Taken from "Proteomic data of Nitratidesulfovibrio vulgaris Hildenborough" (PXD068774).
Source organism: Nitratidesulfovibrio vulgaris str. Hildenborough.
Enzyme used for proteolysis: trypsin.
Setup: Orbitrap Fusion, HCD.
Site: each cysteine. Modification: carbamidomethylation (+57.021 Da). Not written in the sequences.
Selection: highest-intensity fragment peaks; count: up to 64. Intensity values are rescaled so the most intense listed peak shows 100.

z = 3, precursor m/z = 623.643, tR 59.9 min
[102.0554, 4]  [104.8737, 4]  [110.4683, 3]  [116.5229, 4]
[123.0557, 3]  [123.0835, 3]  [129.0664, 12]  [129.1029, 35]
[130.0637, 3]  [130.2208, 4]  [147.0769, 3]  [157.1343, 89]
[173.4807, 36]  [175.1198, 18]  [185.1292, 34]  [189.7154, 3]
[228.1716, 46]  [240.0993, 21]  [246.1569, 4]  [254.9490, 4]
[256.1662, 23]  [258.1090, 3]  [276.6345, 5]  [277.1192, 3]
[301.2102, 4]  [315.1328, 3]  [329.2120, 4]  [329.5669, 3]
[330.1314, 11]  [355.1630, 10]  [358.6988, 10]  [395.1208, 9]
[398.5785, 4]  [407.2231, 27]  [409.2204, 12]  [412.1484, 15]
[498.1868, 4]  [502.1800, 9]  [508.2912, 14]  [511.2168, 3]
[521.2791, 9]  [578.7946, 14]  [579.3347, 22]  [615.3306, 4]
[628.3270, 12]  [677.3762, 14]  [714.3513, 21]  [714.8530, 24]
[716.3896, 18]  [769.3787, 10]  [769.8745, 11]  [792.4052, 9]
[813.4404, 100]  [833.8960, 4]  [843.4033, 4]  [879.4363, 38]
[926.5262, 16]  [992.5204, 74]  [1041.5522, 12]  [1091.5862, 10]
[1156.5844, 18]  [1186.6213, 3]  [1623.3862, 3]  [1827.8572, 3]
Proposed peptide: AIEQGDVDDLPHAVYAR - very high
Modifications: none; Monoisotopic mass: 1867.9064 Da; Matched intensity: 56%; Bonds covered: 13 of 16; From protein: Cytoskeleton protein RodZ-like C-terminal domain-containing protein (DVU_1900, Q72AU0); Location: 37-53
Explained peaks:
102.0554 → immonium E
157.1343 → a2
175.1198 → y1
185.1292 → b2
240.0993 → EQ-H2O internal
246.1569 → y2
258.1090 → EQ internal
315.1328 → EQG internal
330.1314 → DVD internal
358.6988 → y6++
407.2231 → y7++
409.2204 → y3
508.2912 → y4
521.2791 → y9++
578.7946 → y10++
579.3347 → y5
628.3270 → y11++
714.3513 → y13++
714.8530 → y13++ 13C
716.3896 → y6
769.3787 → y14-H2O++
769.8745 → y14-NH3++
813.4404 → y7
833.8960 → y15-H2O++
926.5262 → y8
1041.5522 → y9
1156.5844 → y10